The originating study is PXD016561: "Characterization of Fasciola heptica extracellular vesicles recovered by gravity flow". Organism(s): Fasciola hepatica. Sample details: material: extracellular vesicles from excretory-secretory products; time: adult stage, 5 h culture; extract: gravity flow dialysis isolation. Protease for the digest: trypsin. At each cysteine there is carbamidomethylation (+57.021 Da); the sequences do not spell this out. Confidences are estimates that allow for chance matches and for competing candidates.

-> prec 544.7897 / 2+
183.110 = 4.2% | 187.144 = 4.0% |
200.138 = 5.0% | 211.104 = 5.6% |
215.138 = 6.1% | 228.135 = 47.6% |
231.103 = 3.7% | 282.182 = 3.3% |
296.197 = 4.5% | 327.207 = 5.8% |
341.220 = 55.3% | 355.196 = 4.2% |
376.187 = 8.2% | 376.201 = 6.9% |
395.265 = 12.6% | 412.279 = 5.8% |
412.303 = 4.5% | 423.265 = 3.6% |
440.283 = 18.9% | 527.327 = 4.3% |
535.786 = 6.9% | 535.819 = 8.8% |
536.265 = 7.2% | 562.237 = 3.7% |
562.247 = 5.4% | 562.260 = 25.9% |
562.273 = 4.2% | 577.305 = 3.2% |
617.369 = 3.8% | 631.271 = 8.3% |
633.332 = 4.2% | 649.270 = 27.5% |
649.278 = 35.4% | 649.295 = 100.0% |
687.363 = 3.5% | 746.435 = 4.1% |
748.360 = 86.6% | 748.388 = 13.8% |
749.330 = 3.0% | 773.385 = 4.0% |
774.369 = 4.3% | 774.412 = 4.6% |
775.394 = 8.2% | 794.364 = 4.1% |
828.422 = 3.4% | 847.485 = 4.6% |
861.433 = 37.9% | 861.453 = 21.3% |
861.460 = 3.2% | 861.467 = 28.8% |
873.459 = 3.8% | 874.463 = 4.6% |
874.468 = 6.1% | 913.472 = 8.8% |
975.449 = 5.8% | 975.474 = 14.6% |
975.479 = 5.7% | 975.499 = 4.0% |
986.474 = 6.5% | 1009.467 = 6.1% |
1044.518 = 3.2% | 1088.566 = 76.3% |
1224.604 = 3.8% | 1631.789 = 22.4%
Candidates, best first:
#1 INLVSGEGGSR [almost certain]
PTMs: none
Elemental formula: C44H77N15O17
Monoisotopic mass: 1087.5622 Da
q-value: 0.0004
Protein: Eukaryotic translation initiation factor 4H (D915_010376, A0A4E0QWV1)
Position in protein: 104-114
Measured neutral mass: 1087.565 Da
Stretches of unproven order: G6-E7, G8-R11
Identified fragments: {"a2": 200.138, "b2-NH3": 211.104, "b2": 228.135, "b3": 341.220, "y4": 376.187, "b4-NH3": 423.265, "b4": 440.283, "b5": 527.327, "prec-H2O²⁺": 535.786, "prec-NH3²⁺": 536.265, "y6": 562.260, "y7-H2O": 631.271, "y7": 649.295, "y8": 748.360, "y9": 861.433, "y10": 975.479, "prec": 1088.566}